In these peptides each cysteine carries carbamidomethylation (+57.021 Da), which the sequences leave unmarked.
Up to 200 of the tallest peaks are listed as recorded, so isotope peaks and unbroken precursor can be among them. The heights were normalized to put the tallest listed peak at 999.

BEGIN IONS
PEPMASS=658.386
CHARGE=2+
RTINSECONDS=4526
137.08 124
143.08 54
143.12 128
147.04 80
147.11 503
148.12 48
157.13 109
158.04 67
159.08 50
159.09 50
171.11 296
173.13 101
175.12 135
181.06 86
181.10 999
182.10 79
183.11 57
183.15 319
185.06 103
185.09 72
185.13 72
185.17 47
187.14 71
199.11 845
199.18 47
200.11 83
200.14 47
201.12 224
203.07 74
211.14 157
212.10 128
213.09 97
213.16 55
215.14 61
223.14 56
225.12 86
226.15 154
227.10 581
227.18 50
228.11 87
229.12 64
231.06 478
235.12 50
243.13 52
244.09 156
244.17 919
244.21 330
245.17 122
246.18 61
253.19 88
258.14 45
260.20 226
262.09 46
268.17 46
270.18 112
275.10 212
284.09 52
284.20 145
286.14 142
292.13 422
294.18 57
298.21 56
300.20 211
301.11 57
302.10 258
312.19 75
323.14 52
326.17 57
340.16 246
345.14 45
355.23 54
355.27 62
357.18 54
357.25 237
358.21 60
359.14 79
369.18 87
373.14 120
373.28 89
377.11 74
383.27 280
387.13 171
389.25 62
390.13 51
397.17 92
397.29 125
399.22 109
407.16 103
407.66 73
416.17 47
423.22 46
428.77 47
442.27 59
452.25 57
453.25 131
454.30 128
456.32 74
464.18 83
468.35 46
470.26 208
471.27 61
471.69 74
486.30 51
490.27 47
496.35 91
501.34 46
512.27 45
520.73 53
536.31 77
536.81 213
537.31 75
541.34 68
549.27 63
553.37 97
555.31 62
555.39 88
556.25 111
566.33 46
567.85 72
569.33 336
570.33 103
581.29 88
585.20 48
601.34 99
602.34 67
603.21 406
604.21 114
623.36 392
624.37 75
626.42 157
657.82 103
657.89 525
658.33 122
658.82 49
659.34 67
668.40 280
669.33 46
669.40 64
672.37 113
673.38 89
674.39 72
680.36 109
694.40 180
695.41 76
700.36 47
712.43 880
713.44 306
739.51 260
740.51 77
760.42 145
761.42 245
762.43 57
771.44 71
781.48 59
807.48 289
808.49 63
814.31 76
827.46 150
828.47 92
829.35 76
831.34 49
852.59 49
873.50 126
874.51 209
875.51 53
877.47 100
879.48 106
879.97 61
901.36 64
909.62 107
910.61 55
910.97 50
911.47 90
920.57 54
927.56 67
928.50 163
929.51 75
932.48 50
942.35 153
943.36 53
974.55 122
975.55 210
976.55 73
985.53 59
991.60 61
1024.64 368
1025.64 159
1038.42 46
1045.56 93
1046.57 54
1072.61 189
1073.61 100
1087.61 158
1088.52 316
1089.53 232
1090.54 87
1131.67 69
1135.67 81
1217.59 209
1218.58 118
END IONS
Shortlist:
- YQDGILAVVIPK (confidence 99%)
Chemical formula: C62H102N14O17
Monoisotopic mass: 1314.7547 Da
Intensity explained: 17%
Species: Entamoeba histolytica
Precursor neutral mass: 1314.757 Da
Assignments: {"147.11": "y1", "148.12": "y1 isotope", "226.15": "y2-H2O", "244.17": "y2", "245.17": "y2 isotope", "275.10": "b2-NH3", "292.13": "b2", "357.25": "y3", "390.13": "b3-NH3", "407.16": "b3", "456.32": "y4", "464.18": "b4", "555.39": "y5", "567.85": "y11-H2O++", "626.42": "y6", "739.51": "y7", "740.51": "y7 isotope", "852.59": "y8", "909.62": "y9", "910.61": "y9 isotope", "1024.64": "y10", "1025.64": "y10 isotope", "1072.61": "b10", "1073.61": "b10 isotope", "1135.67": "y11-NH3"}

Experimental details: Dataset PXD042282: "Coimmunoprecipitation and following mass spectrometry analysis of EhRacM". The sample is from Entamoeba histolytica HM-1:IMSS. Experimental condition: strain: HM-1:IMSS; material: trophozoites; genotype: HA-EhRacM overexpression; treatment: DSP crosslinking; medium: BIS medium; extract: anti-HA co-immunoprecipitation eluate. Proteins were cut into peptides with trypsin. Analysis was carried out on Orbitrap Fusion Lumos.